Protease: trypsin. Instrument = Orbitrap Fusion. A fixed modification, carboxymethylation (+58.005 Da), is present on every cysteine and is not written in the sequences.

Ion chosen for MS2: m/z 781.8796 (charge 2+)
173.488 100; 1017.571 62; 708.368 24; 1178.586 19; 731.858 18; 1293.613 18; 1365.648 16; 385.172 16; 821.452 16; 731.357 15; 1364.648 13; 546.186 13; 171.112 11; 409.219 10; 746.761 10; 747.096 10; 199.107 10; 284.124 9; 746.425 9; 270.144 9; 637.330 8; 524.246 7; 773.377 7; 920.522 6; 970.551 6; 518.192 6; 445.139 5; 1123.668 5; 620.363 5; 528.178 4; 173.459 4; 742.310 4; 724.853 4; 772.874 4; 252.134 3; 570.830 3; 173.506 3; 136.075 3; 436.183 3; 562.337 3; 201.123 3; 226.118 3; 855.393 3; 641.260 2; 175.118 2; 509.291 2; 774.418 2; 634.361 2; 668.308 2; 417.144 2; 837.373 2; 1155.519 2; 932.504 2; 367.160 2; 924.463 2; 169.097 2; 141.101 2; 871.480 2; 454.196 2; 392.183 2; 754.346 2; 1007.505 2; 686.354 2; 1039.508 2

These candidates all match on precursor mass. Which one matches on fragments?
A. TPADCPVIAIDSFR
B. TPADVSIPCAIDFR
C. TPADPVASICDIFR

A - TPADCPVIAIDSFR. A count of matched b and y ions gives 20 for A, 8 for B and 8 for C.

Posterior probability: 0.99
Fragment annotation:
175.118: y1
409.219: y3
524.246: y4
637.330: y5
708.368: y6
821.452: y7
920.522: y8
1017.571: y9
509.291: y9²⁺
1178.586: y10
1293.613: y11
1364.648: y12
731.357: y13²⁺
199.107: b2
270.144: b3
385.172: b4
546.186: b5
742.310: b7
855.393: b8
1039.508: b10
252.134: b3-H2O
367.160: b4-H2O
528.178: b5-H2O
837.373: b8-H2O
171.112: a2
518.192: a5
772.874: prec-H2O²⁺
141.101: int PA-CO
169.097: int PA
284.124: int PAD
445.139: int PADC
641.260: int PADCPV
731.858: y13²⁺ 13C
773.377: prec-H2O²⁺ 13C
1365.648: y12 13C